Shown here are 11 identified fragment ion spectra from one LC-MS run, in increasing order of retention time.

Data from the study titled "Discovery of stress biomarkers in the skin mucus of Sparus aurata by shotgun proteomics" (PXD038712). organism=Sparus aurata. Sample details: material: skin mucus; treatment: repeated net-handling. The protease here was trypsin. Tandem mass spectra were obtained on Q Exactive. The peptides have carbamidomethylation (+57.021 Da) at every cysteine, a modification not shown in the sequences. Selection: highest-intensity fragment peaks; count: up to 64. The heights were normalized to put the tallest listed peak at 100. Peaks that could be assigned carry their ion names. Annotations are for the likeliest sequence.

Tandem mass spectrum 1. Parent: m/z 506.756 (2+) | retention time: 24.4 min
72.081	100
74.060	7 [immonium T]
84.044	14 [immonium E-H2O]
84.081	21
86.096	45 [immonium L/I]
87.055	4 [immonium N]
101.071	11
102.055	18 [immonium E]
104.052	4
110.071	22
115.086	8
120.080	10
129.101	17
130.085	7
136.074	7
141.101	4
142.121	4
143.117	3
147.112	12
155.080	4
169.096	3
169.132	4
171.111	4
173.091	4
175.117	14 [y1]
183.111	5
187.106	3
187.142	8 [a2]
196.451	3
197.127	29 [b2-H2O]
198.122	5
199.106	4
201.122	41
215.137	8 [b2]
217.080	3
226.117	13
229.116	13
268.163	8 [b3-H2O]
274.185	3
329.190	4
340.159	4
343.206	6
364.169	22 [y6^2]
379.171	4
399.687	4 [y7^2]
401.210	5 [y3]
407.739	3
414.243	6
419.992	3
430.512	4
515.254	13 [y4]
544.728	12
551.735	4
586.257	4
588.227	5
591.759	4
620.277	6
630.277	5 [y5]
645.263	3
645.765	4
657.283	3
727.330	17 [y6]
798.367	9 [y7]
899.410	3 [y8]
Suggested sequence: LTAPDNPER
Assignment confidence: 99%
Also possible: none in contention
Bonds covered: 7 of 8 | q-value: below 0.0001 | Protein: Tripartite motif containing 35-28 (trim35-28, A0A671WH86) | Residues: 327-335

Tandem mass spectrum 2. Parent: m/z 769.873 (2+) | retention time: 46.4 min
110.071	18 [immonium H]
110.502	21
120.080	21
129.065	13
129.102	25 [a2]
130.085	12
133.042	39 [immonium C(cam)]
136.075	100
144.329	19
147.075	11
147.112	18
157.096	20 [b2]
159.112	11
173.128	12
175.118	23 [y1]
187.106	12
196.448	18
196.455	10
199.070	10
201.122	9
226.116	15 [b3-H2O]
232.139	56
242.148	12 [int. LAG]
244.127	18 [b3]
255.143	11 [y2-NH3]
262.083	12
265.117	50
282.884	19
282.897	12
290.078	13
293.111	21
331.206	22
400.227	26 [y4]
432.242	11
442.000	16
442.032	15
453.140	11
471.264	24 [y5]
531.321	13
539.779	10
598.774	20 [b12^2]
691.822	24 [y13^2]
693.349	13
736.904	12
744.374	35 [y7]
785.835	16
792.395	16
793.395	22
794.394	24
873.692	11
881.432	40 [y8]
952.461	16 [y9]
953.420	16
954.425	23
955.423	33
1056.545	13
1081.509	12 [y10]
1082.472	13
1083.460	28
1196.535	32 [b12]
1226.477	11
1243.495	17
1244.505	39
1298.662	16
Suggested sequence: GVSVDEAHCLAGAPR
Assignment confidence: 99%
Also possible: none in contention
Bonds covered: 10 of 14 | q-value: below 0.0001 | Protein: Cytosolic 5'-nucleotidase 1B-like (LOC115586106, A0A671YJJ7) | Residues: 225-239

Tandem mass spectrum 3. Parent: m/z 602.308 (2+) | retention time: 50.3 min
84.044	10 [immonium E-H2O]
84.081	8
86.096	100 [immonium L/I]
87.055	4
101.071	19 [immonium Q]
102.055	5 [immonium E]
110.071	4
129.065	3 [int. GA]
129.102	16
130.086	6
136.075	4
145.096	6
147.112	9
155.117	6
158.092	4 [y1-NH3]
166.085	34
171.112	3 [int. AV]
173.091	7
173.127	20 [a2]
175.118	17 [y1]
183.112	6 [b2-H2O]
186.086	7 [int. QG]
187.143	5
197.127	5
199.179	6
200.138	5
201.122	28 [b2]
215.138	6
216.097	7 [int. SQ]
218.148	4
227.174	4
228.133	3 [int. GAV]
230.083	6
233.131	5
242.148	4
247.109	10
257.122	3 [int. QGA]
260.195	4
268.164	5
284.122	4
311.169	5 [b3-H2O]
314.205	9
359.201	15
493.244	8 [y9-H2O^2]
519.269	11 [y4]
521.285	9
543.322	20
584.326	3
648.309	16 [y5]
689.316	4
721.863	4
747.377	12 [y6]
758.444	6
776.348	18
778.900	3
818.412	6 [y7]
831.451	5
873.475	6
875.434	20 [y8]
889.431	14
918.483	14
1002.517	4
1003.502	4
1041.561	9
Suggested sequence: LSQGAVEALCR
Assignment confidence: 90%
Also possible: none in contention
Bonds covered: 7 of 10 | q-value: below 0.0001 | Protein: Replication protein A subunit (RPA1, A0A671U3L2) | Residues: 5-15

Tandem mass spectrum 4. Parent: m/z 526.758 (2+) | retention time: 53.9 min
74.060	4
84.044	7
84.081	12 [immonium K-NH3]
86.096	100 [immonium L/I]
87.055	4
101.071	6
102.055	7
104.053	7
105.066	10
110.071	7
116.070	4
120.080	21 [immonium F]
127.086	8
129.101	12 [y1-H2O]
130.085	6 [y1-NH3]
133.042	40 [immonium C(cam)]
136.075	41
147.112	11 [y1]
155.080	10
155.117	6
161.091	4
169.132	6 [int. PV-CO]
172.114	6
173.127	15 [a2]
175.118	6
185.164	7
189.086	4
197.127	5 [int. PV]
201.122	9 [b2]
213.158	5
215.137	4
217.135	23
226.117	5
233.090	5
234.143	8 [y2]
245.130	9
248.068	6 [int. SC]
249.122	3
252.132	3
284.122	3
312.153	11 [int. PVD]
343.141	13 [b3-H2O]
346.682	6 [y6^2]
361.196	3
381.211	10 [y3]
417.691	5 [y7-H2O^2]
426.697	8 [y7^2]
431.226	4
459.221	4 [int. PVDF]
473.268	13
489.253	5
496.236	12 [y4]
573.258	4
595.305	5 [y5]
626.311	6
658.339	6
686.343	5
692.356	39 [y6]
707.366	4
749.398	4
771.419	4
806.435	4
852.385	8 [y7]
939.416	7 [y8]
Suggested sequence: LSCPVDFSK
Assignment confidence: 99%
Also possible: none in contention
Bonds covered: 8 of 8 | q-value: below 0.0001 | Protein: Spermine synthase (SMS, A0A671TST9) | Residues: 332-340

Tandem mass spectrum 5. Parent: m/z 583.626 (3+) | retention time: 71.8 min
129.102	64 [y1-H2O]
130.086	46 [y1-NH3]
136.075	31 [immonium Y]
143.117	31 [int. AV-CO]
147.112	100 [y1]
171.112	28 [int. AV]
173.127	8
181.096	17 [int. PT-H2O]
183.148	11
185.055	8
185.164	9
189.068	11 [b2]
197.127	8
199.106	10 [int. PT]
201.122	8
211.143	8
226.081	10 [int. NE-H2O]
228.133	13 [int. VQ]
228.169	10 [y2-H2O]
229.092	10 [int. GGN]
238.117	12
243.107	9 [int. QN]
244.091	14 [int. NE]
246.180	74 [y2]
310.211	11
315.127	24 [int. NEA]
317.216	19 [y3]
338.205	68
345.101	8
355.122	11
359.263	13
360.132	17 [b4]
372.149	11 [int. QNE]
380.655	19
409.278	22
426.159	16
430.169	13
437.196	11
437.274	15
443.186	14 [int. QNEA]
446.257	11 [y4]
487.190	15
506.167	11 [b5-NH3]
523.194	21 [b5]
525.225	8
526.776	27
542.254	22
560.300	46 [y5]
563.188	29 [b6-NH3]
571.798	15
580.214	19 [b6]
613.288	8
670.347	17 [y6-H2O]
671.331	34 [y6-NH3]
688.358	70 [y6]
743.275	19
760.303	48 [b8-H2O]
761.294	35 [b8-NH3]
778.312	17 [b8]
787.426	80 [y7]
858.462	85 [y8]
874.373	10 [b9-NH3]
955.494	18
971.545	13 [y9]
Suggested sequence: MGGNYGPTIAVQNEAVK
Assignment confidence: 99%
Also possible: none in contention
Bonds covered: 13 of 16 | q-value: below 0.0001 | Protein: Branched-chain-amino-acid aminotransferase (BCAT2, A0A671XD21) | Residues: 275-291

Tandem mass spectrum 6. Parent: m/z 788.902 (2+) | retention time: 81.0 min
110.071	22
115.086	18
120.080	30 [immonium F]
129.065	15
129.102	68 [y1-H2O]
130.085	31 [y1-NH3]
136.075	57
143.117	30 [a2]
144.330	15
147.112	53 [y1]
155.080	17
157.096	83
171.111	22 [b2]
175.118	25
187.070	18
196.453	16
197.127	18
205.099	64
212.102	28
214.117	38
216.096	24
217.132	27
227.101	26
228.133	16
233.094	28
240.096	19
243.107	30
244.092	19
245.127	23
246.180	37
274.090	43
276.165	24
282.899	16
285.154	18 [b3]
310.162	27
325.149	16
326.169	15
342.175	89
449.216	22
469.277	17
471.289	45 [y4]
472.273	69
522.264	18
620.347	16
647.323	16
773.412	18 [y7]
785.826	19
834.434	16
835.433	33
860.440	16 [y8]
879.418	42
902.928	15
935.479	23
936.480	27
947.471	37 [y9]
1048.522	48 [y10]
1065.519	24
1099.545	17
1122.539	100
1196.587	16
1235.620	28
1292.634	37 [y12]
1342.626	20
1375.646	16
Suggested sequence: GLNPFTSSSTNPNLK
Assignment confidence: 99%
Also possible: none in contention
Bonds covered: 8 of 14 | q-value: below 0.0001 | Protein: Uncharacterized protein (A0A671Y3M7) | Residues: 812-826

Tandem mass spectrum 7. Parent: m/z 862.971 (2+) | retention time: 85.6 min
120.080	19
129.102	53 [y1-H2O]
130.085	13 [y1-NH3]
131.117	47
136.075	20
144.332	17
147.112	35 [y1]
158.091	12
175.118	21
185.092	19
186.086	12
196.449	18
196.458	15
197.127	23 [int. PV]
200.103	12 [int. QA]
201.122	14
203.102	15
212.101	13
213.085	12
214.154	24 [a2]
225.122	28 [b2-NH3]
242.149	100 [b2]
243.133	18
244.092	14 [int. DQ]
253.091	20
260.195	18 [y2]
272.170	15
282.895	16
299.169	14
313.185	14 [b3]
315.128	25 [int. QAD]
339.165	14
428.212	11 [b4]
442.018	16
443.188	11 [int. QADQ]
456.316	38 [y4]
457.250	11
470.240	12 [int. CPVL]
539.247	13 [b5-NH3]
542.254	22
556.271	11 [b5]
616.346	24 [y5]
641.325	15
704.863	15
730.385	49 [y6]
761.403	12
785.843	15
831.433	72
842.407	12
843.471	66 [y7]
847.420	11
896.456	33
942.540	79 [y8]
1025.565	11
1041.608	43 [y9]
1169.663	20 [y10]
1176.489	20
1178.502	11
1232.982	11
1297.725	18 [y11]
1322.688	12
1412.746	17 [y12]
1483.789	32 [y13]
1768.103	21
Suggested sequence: LQADQQVVINCPVLK
Assignment confidence: 99%
Also possible: none in contention
Bonds covered: 12 of 14 | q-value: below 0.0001 | Protein: Vasodilator stimulated phosphoprotein a (VASP, A0A671TTK8) | Residues: 54-68

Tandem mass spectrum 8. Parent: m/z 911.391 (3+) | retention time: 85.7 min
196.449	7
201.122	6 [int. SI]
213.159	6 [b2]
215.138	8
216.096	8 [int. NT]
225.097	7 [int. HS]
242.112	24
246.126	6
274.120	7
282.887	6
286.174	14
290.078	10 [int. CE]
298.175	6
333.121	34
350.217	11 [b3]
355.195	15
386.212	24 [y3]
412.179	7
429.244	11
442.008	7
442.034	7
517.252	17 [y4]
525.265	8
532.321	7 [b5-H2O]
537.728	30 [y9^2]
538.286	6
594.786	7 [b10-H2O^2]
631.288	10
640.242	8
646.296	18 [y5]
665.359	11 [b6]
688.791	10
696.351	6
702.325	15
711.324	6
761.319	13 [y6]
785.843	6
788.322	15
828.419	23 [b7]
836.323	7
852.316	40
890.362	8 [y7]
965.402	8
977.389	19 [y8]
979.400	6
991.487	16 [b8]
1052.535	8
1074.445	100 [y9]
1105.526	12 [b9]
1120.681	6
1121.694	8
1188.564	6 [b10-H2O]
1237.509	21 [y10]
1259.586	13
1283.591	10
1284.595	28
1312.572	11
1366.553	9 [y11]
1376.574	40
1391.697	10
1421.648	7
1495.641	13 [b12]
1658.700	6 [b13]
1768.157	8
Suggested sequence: IVHSIDYYNTCEYPSEDEMPNR
Assignment confidence: 99%
Also possible: none in contention
Bonds covered: 15 of 21 | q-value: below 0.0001 | Protein: Serrate RNA effector molecule homolog (Arabidopsis) (SRRT, A0A671W934) | Residues: 649-670

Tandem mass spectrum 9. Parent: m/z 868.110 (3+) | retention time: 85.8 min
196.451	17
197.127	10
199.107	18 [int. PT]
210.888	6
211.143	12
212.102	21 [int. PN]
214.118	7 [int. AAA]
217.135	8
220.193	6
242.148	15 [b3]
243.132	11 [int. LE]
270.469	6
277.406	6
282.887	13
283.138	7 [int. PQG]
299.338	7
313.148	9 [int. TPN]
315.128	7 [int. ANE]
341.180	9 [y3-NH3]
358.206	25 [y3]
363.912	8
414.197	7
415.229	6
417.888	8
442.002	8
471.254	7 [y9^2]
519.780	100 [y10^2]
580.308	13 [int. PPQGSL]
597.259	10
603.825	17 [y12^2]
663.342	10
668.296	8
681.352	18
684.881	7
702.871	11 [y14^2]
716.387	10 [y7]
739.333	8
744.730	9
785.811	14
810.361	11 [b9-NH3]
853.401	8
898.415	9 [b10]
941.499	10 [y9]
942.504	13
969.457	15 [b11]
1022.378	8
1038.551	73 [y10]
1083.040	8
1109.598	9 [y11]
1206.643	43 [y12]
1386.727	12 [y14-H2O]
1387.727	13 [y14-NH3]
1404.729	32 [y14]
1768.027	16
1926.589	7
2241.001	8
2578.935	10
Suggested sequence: GALEAANEAAAASAPTPAPPQGSLTPNK
Assignment confidence: 90%
Also possible: none in contention
Bonds covered: 10 of 27 | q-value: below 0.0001 | Protein: Proline rich coiled-coil 2C (PRRC2C, A0A671UYW5) | Residues: 1599-1626

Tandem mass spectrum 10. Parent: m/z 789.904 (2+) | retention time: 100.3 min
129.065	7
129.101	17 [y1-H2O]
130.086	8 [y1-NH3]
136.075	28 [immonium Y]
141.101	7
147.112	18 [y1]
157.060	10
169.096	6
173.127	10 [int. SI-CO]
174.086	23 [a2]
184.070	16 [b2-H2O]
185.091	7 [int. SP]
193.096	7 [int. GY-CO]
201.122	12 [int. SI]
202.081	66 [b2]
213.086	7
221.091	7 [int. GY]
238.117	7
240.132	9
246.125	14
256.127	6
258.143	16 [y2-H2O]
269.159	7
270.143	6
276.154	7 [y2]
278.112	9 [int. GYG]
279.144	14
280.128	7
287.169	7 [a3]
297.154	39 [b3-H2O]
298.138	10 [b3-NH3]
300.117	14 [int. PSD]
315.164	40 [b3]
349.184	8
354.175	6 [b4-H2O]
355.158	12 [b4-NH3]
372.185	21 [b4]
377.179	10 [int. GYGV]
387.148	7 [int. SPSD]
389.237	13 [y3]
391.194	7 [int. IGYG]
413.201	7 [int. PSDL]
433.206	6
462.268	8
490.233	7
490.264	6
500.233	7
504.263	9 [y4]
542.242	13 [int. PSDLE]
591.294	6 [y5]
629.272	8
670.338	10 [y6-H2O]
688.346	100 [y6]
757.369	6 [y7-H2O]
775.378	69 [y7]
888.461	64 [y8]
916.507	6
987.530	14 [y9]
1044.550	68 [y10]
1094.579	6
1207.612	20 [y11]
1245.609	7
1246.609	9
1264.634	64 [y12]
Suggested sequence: NSIGYGVLSPSDLEK
Assignment confidence: 99%
Also possible: none in contention
Bonds covered: 13 of 14 | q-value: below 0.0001 | Protein: Calpain-1 catalytic subunit-like (LOC115565931, A0A671WT99) | Residues: 58-72

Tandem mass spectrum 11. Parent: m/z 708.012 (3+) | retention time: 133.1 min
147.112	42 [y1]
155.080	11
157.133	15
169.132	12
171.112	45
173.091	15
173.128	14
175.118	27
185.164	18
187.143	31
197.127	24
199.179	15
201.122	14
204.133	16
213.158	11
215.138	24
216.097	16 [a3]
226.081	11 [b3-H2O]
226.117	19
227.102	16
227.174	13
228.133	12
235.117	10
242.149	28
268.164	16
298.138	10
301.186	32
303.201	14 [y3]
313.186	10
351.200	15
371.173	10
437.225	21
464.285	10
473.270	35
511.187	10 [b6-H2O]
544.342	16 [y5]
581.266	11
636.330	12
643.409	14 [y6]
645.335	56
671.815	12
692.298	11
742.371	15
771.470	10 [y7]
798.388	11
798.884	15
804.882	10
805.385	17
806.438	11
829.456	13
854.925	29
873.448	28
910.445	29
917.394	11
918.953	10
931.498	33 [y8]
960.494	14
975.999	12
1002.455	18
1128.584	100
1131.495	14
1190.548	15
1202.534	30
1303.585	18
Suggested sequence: EGGGNNIYGSEICQVLQGVK
Assignment confidence: 90%
Also possible: none in contention
Bonds covered: 6 of 19 | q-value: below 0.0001 | Protein: Glutathione synthetase (GSS, A0A671UDV2) | Residues: 370-389
Probable co-eluting peptide: ITAEEMYDIFGK (2+, m/z 708.84): y2 = 204.133, b2 = 215.138, y3 = 351.200, y4 = 464.285, y6 = 742.371, y8 = 1002.455, y9 = 1131.495, y10 = 1202.534, y11 = 1303.585